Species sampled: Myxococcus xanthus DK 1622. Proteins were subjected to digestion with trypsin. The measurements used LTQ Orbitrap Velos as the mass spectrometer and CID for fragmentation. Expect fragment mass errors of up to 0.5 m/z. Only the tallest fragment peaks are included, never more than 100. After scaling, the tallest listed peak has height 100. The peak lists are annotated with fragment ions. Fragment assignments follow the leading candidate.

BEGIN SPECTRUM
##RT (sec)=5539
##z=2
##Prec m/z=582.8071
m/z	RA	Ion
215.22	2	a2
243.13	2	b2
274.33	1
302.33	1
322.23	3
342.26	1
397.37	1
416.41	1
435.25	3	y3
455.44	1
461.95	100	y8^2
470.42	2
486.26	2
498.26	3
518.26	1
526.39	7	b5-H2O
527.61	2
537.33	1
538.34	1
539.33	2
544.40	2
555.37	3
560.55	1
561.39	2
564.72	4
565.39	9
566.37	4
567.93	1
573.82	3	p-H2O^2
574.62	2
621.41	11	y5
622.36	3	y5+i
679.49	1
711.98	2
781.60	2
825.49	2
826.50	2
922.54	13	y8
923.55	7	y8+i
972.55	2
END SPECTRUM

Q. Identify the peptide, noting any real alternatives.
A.
  ELPGFGELFR (99%)

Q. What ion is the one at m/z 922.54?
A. m/z 922.54 corresponds to y8, i.e. the last 8 residues (PGFGELFR), charge 1+.